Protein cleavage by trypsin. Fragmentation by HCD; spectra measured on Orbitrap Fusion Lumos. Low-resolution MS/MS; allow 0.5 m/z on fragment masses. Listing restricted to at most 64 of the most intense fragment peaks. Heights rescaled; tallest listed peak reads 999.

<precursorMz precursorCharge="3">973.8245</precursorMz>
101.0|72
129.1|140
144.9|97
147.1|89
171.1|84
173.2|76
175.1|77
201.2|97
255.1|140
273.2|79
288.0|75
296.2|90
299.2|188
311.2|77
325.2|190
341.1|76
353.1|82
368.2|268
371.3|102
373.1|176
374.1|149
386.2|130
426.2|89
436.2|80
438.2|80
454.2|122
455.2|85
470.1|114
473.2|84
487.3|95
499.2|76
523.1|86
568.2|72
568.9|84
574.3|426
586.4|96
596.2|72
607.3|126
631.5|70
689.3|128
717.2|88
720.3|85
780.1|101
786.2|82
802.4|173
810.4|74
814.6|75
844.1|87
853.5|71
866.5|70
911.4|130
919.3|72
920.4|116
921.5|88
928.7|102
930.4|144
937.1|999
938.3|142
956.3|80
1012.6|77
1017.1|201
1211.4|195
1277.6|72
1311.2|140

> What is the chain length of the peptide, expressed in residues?
Residue count: 27.

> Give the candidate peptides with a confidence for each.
{"IGQSLSSLTC[+57.0215]PAEQGIMSEKLDSLQAR": "99%"}

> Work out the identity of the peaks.
937.1 [y(17)^2+], 574.3 [y(5)], 368.2 [b(4)-H2O], 1017.1 [y(18)^2+], 1211.4 [y(22)^2+], 299.2 [b(3)], 802.4 [y(7)], 374.1 [y(3)], 930.4 [y(8)], 1311.2 [y(24)^2+], 386.2 [b(4)], 689.3 [y(6)], 470.1 [y(4)-NH3], 586.4 [b(6)], 487.3 [y(4)], 844.1 [y(15)-H2O^2+], 171.1 [b(2)], 786.2 [b(8)], 175.1 [y(1)], 499.2 [b(5)], 568.2 [b(6)-H2O], 1277.6 [y(11)]

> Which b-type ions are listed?
b2, b3, b4, b5, b6 and b8.

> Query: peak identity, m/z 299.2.
What appears at m/z 299.2 is b(3), namely the first 3 residues (IGQ), charge 1+.

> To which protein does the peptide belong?
Microtubule-actin cross-linking factor 1, isoforms 6/7 (Macf1, Q69ZZ9), residues 1329 to 1355.